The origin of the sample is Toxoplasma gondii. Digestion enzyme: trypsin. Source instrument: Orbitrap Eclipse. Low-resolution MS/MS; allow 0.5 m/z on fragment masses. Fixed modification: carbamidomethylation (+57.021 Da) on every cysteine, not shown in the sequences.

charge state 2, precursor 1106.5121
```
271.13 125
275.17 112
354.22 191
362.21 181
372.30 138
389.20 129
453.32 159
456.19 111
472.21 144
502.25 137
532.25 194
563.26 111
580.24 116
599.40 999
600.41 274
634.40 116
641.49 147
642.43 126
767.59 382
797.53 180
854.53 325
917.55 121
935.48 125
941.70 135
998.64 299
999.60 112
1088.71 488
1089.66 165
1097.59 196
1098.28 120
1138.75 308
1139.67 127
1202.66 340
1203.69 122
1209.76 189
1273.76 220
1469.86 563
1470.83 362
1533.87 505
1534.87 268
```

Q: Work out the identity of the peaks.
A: {"y5": 502.25, "y6": 599.40, "y8": 797.53, "y9": 854.53, "y10": 941.70, "y11": 998.64, "y13": 1202.66, "y14": 1273.76, "y16": 1533.87, "y16^2+": 767.59, "b4": 372.30, "b5": 532.25, "b4-18": 354.22, "precursor-18^2+": 1097.59, "y6 iso1": 600.41, "y11 iso1": 999.60, "y13 iso1": 1203.69, "y16 iso1": 1534.87}

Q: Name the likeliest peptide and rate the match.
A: AVSNCFPYAGM[Oxidation]GSGPTPGAQVK (99%)

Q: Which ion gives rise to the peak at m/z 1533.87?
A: m/z 1533.87: y16, the last 16 residues (PYAGMGSGPTPGAQVK), charge 1+.

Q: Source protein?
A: non-specific serine/threonine protein kinase (TGME49_253440, S8FAN7), residues 1595 to 1616.

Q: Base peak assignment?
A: The ion at m/z 599.40 is y6, corresponding to the last 6 residues (PGAQVK), charge 1+.